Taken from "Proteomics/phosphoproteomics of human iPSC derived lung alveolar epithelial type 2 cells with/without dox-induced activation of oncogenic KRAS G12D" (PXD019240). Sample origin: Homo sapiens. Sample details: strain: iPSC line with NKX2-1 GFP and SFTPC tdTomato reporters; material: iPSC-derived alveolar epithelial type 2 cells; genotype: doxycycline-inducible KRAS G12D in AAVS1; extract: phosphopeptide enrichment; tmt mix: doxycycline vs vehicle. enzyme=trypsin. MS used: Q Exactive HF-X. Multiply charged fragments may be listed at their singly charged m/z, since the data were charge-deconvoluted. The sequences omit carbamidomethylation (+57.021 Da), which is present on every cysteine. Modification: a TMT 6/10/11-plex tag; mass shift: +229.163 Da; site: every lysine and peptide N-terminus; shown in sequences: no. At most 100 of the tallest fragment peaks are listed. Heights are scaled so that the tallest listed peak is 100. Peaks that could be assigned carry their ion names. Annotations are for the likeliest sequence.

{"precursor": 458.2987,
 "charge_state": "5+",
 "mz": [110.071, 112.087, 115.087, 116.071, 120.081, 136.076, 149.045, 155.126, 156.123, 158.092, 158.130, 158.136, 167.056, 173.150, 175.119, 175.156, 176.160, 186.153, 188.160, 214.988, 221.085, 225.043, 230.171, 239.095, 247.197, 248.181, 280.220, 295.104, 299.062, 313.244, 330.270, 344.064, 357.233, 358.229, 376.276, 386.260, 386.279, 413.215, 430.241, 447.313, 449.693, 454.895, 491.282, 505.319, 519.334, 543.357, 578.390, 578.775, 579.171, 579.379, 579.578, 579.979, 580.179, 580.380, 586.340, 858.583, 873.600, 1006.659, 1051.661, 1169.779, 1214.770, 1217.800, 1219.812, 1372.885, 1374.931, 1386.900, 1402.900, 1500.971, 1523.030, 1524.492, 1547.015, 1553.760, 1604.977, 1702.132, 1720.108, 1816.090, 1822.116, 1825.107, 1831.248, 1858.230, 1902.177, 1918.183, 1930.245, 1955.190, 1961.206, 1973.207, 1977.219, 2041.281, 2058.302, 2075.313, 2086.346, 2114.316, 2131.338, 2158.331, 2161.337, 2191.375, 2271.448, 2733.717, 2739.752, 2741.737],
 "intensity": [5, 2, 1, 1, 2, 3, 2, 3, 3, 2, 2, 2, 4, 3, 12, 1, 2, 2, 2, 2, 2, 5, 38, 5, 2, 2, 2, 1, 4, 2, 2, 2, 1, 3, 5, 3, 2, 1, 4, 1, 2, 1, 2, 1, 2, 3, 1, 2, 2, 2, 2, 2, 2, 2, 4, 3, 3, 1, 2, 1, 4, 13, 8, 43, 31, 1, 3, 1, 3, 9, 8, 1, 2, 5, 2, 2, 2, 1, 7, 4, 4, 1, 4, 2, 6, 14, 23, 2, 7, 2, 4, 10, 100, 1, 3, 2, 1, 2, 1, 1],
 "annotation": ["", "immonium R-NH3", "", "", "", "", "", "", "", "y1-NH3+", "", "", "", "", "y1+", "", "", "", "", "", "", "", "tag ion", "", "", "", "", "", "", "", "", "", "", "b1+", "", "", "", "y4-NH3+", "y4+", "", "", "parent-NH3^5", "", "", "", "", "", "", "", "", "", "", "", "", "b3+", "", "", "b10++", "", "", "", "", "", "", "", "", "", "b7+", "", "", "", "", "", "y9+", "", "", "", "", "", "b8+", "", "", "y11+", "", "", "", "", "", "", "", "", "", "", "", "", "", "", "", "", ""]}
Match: QLDKSKLKPGTR
Match probability: 90%
Mods: only the fixed ones
Formula: C91[13C]16H187N23[15N]4O26
Error: +0.5 ppm
Matched intensity: 16%
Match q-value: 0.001
Taxon: Homo sapiens
Precursor neutral mass: 2286.457 Da